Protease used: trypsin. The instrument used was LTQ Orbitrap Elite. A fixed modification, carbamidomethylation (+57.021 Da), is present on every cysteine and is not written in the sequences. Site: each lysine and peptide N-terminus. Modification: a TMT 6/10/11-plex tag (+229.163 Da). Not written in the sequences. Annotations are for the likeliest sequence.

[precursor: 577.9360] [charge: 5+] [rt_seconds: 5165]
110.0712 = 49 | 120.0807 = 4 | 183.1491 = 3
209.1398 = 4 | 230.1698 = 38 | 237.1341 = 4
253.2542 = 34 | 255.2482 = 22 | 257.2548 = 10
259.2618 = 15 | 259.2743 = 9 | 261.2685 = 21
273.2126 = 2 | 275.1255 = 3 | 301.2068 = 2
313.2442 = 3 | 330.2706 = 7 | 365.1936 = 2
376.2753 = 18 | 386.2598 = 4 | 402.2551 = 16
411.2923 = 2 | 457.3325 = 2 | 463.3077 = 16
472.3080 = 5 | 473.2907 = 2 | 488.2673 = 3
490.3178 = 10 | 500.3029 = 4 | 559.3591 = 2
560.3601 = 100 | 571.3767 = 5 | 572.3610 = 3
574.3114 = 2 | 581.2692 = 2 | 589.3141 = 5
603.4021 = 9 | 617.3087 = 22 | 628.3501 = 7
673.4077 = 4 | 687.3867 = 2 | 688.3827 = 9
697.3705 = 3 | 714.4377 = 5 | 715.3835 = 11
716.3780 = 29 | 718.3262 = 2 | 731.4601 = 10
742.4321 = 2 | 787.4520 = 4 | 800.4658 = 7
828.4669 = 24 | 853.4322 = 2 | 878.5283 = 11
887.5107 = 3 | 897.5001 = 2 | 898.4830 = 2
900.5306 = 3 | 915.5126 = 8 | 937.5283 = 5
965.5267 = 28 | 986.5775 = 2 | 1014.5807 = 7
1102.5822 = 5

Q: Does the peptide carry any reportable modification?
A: Modifications to report: none.

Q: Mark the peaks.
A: [(376.28, "y1 +K"), (463.31, "y2 +S"), (560.36, "y3 +P"), (301.21, "b1 +A"), (402.26, "b2 +T"), (628.35, "b4 +PE"), (715.38, "b5 +S"), (828.47, "b6 +L"), (965.53, "b7 +H"), (1102.58, "b8 +H"), (697.37, "b5-H2O"), (273.21, "a1"), (687.39, "a5"), (800.47, "a6"), (937.53, "a7"), (209.14, "int. HV-CO"), (237.13, "int. HV"), (275.13, "int. HH"), (365.19, "int. HVQ"), (457.33, "int. VK"), (472.31, "int. KN"), (571.38, "int. VKN"), (572.36, "int. DVK"), (673.41, "int. TDVK"), (110.07, "imm H"), (230.17, "intact tag")]

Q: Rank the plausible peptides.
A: ATPESLHHVQTDVKNPLPSK
Conf.: very strong, 99%

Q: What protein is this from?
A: Thymosin beta (MGAL_10B004180, A0A8B6DFA7), residues 21 to 40 (not unique: other genes encoding it, 1).

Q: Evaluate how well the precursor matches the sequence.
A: theoretical_mz=577.9349; error=+2.0 ppm.

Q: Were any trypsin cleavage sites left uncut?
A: Count: 1. Location: after K14.

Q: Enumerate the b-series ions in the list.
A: b1, b2, b4, b5, b6, b7 and b8.